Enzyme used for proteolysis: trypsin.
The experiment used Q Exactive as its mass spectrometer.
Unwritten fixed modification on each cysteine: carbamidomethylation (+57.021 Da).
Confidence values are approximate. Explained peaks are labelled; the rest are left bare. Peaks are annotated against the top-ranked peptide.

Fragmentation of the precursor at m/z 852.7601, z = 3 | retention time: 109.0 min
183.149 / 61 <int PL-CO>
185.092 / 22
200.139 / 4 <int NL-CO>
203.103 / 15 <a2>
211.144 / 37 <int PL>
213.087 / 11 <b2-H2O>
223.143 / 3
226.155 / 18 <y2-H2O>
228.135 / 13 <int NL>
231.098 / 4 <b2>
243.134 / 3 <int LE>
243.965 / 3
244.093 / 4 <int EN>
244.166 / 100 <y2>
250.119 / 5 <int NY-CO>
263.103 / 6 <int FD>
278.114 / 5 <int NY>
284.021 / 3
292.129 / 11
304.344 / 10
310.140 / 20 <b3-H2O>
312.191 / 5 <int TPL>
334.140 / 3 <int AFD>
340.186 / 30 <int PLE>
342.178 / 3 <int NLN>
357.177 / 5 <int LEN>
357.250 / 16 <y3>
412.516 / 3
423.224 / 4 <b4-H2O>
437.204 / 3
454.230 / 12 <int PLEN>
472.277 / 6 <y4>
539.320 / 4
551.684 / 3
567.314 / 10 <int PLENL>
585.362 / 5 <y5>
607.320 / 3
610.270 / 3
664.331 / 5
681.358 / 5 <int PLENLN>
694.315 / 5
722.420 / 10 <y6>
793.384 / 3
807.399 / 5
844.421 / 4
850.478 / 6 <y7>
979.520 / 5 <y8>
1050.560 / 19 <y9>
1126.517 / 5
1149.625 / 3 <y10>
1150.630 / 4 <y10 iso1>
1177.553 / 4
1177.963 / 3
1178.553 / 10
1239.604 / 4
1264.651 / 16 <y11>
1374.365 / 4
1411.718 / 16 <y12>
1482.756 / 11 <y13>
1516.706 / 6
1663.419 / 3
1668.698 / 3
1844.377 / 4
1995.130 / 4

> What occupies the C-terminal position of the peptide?
It is lysine (K).

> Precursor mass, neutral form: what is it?
2555.258 Da, obtained as 3 × (m/z − 1.00728).

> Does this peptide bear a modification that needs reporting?
No modifications to list.

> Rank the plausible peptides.
1) ETPLENLNYAFDVAEQHLDIPK [99%]